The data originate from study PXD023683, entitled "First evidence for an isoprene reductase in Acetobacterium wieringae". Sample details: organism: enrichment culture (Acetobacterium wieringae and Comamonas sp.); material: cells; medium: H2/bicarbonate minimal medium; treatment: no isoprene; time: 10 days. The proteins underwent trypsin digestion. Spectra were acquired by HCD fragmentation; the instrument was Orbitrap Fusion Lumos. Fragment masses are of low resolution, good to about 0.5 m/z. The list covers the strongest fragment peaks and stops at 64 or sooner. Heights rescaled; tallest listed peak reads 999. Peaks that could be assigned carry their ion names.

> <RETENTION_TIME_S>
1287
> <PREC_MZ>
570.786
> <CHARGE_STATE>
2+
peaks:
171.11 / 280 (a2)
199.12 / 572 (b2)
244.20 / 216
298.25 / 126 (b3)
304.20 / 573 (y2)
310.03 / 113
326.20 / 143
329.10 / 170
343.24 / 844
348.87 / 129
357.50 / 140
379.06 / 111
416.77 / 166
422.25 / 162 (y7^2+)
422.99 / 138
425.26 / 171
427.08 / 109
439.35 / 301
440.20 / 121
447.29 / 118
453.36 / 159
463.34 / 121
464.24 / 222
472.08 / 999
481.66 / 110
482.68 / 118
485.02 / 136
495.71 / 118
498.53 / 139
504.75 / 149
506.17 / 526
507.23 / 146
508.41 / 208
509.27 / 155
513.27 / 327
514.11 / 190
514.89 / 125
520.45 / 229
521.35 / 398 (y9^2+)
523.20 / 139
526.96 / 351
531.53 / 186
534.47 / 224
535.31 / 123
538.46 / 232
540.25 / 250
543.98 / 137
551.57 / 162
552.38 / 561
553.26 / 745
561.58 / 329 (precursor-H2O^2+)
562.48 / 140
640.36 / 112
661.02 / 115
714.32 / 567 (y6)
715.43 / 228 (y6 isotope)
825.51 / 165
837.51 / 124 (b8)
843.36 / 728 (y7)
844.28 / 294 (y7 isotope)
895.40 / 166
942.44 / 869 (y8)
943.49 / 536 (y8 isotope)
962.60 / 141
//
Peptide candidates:
#1 VVVEGHTDER (0.99)
Modifications: none | Molecular formula: C47H77N15O18 | Calculated mass: 1139.5571 Da | Explained intensity: 34% | Bonds covered: 5 of 9 | Precursor neutral mass: 1139.557 Da | Order taken from the database: G5-D8, E9-R10